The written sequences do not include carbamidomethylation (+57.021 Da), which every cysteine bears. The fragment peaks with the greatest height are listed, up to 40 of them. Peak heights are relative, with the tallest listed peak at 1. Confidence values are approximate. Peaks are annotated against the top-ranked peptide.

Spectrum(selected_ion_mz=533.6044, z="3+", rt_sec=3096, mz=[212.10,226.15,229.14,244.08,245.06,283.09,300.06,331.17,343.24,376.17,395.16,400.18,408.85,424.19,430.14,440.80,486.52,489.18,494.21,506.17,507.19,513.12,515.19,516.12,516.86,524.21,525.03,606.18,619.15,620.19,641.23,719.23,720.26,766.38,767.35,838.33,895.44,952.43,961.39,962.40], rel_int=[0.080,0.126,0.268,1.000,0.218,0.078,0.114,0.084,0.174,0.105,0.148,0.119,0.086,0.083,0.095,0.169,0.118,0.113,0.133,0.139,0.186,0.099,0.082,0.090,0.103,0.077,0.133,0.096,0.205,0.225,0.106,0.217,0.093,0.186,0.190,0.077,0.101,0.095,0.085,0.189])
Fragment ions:
y3 +TM[Oxidation]K: 395.16
y4 +V: 494.21
y5 +F: 641.23
y8(2+) +PAA: 440.80
b4: 489.18
b5 +M: 620.19
b6 +V: 719.23
b7(2+) +P: 408.85
y9-NH3: 962.40
b6 13C: 720.26
Interpretation: LPDYMVPAAFVTM[Oxidation]K 90%
PTMs: oxidation on M13; Error: +1.8 ppm; Intensity explained: 24%; Backbone bonds with an ion: 7 of 13; Source protein: Dimodular nonribosomal peptide synthase (dhbF, P45745); Organism: Bacillus subtilis; Order not shown by the fragments: L1-Y4, T12-K14

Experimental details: Sample from Bacillus subtilis subsp. subtilis NCIB 3610 = ATCC 6051 = DSM 10. Sample conditions: strain: NCIB 3610; material: pellicle biofilm cells; time: 28 h. Digestion enzyme: trypsin. These are HCD spectra. Fragments were measured at unit resolution, so match them within 0.5 m/z.